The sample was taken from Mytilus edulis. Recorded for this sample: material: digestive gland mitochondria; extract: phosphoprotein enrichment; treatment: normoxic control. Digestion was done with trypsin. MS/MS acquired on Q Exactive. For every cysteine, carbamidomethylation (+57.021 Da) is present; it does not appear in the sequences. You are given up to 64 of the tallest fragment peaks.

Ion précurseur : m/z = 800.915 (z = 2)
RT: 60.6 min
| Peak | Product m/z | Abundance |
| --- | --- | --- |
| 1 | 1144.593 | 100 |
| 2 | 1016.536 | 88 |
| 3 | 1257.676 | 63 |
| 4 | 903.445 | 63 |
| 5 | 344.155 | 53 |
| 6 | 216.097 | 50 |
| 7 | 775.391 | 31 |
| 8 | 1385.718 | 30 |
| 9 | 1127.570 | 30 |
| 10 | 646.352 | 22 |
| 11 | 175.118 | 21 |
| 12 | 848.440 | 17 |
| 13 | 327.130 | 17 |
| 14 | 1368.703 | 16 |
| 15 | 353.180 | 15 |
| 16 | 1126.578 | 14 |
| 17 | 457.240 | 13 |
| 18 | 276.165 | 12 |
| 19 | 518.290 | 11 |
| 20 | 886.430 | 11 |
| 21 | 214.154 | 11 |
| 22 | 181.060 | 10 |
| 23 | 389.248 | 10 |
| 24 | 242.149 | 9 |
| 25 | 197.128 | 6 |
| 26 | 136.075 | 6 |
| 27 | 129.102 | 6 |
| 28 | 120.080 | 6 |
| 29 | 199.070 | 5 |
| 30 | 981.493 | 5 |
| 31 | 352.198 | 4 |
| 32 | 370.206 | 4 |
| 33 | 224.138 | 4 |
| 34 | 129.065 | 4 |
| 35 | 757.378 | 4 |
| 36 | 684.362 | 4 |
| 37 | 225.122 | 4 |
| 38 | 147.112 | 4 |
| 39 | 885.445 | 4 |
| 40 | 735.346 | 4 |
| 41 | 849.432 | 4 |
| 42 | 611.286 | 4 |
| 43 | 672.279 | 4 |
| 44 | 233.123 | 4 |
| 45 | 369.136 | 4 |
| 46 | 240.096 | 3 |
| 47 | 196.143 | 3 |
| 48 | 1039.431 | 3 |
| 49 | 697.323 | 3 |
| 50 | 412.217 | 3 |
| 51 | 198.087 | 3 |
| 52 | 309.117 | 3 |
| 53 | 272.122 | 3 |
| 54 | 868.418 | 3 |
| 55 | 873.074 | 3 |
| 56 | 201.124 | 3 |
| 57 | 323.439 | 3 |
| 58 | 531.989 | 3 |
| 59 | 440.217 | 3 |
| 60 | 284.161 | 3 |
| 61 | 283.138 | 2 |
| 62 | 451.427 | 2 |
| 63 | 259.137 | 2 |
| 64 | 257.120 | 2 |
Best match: SQQIQLQEQEITR
ID confidence: 99%
Alternatives: nothing close
Modifications: none
Intensity explained: 82%
Cleavages seen: 11 of 12
Neutral mass: 1599.815 Da
Peak annotations: y1 at 175.118; y2 at 276.165; y3 at 389.248; y4 at 518.290; y5 at 646.352; y6 at 775.391; y7 at 903.445; y8 at 1016.536; y9 at 1144.593; y10 at 1257.676; y11 at 1385.718; b2 at 216.097; b3 at 344.155; b4 at 457.240; y2-NH3 at 259.137; y6-H2O at 757.378; y7-H2O at 885.445; y7-NH3 at 886.430; y9-H2O at 1126.578; y9-NH3 at 1127.570; y11-NH3 at 1368.703; y11-H2O^2 at 684.362; b2-H2O at 198.087; b2-NH3 at 199.070; b3-NH3 at 327.130; b4-NH3 at 440.217; QI-CO internal at 214.154; QI internal at 242.149; QQI internal at 370.206